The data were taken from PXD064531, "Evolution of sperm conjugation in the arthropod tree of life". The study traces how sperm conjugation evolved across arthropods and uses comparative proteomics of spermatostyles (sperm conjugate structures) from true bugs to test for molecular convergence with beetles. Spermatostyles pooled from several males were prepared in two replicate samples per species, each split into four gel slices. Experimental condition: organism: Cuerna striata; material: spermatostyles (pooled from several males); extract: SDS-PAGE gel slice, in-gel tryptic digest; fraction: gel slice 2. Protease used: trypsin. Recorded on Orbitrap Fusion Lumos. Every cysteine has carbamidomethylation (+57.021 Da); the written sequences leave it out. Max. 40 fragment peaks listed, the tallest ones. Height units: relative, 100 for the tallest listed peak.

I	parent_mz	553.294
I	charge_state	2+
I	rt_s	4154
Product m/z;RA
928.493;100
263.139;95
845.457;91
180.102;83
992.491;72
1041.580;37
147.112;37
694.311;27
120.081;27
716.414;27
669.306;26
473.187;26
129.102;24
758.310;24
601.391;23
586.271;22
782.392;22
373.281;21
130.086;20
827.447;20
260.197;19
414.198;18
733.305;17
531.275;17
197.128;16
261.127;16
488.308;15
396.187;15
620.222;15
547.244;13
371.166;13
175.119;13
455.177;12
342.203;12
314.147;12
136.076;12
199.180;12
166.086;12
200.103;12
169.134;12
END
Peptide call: IM[Oxidation]EDIDLIK
How sure: secure, 99%
Chemical formula: C48H84N10O17S; Bond coverage: 8 of 8; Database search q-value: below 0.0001; Protein match: Dynein regulatory complex subunit 4 (g.20237, A0A1B6FRT5); Neutral mass: 1104.573 Da; Stretches of unproven order: none
Peak annotations:
129.10 y1-H2O
130.09 y1-NH3
147.11 y1
197.13 b2-CH4SO
260.20 y2
261.13 b2
342.20 internal IDL
373.28 y3
473.19 internal EDID
488.31 y4
601.39 y5
669.31 b6-CH4SO
716.41 y6
733.31 b6
782.39 b7-CH4SO
827.45 y7-H2O
845.46 y7
928.49 y8-CH4SO
992.49 y8